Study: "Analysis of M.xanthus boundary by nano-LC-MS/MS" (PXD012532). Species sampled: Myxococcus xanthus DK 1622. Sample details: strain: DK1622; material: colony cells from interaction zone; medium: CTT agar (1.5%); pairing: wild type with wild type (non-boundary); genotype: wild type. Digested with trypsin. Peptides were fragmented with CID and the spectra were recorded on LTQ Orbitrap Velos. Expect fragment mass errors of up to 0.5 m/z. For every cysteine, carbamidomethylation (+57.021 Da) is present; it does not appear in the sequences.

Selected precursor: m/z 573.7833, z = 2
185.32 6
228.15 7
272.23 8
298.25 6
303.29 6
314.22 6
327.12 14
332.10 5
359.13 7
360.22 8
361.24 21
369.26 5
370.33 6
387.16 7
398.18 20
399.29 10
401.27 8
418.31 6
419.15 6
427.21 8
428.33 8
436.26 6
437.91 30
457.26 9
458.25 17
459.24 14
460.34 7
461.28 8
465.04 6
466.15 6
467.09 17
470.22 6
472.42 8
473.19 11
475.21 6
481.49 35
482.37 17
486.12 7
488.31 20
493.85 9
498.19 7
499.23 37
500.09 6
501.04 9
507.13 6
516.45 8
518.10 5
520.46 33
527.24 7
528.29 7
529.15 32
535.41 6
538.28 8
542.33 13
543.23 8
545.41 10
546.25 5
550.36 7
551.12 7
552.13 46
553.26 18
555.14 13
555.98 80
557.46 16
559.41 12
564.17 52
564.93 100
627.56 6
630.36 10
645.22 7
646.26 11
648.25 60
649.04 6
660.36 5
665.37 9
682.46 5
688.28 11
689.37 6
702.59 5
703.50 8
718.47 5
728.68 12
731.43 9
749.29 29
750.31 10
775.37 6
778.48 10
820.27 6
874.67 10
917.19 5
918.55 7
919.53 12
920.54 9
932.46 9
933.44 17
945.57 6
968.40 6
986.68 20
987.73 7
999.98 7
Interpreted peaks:
ion	m/z
b2	228.15
b3	327.12
b4	398.18
y4	419.15
b5	499.23
b5 isotope	500.09
a6	542.33
prec-H2O++	564.93
y7	648.25
y8	749.29
y8 isotope	750.31
y9	820.27
y10	919.53
b10-H2O	968.40
Hits: {"INVATAGTEEAA": "50%", "LNVATAGTEEAA": "50%"}
These differ only by I and L, which have the same mass.
Measured neutral mass: 1145.552 Da